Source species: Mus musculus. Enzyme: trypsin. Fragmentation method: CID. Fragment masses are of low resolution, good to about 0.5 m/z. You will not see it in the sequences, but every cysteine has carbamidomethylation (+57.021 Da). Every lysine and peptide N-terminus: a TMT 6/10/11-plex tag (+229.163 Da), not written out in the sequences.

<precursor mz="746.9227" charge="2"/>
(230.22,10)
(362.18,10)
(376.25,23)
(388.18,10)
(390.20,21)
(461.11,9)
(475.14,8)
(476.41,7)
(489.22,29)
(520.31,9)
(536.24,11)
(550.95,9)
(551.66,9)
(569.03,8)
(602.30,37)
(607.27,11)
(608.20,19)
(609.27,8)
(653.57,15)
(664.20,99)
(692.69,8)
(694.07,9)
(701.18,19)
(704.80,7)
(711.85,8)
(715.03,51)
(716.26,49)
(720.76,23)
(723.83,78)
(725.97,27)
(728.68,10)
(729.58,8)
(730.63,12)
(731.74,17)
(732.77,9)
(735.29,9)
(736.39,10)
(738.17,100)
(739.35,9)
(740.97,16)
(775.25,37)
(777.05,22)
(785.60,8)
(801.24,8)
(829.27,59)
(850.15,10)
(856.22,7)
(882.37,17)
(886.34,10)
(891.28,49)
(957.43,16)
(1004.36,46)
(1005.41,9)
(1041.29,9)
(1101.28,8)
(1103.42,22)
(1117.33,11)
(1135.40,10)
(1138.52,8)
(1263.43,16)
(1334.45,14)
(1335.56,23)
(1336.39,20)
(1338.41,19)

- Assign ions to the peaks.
  362.18 [a1], 376.25 [y1], 390.20 [b1], 461.11 [a2], 489.22 [b2], 536.24 [y2], 602.30 [b3], 607.27 [y3], 664.20 [y4], 738.17 [precursor-H2O++], 777.05 [y5], 801.24 [a5], 829.27 [b5], 886.34 [b6], 891.28 [y6], 957.43 [b7], 1004.36 [y7], 1005.41 [y7 isotope], 1103.42 [y8], 1117.33 [b8]

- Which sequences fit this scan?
  CVLNIGACK
Estimated probability: 99%

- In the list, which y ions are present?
  y1, y2, y3, y4, y5, y6, y7 and y8.

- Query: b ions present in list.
  b1, b2, b3, b5, b6, b7 and b8.

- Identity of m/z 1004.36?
  m/z 1004.36: y7, the last 7 residues (LNIGACK), charge 1+.